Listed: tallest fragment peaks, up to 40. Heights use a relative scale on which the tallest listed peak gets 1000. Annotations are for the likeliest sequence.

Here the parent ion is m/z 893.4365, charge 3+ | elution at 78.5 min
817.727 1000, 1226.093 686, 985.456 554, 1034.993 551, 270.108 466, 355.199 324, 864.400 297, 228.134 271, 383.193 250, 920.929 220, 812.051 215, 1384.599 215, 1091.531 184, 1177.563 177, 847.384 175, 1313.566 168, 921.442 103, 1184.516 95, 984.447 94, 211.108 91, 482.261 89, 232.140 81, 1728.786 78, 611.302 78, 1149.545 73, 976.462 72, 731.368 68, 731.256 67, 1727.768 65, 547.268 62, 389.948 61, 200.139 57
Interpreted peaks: [(232.140, "y2"), (547.268, "y4"), (847.384, "y6"), (984.447, "y7"), (1184.516, "y9"), (1313.566, "y10"), (1384.599, "y11"), (1727.768, "y13"), (864.400, "y13(2+)"), (920.929, "y14(2+)"), (985.456, "y15(2+)"), (1034.993, "y16(2+)"), (1091.531, "y17(2+)"), (1177.563, "y19(2+)"), (1226.093, "y20(2+)"), (817.727, "y20(3+)"), (228.134, "b2"), (976.462, "y15-H2O(2+)"), (211.108, "b2-NH3"), (200.139, "a2"), (270.108, "PGD internal"), (383.193, "PGDI internal"), (482.261, "PGDIV internal"), (611.302, "PGDIVE internal"), (1728.786, "y13 iso1")]
Candidates, best first:
1. LNPGDIVELTK[+114.0429]AEAEHNWWEGR [99%]
Theoretical neutral mass: 2677.2885 Da
Source protein: Proto-oncogene vav (Vav1, P27870)
Residues: 619-640
Taxon: Mus musculus
Measured neutral mass: 2677.288 Da
Residues whose order the peaks leave open: L1-N2, G4-D5, T10-K11, A14-E15, N17-W18, W19-E20, G21-R22

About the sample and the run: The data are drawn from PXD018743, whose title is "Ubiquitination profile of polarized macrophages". The sample analysed here came from Mus musculus. The sample: material: macrophages; treatment: vehicle (PBS); extract: K-ε-GG ubiquitin remnant peptide enrichment. enzyme=trypsin. Note that the data were acquired on Q Exactive with HCD fragmentation.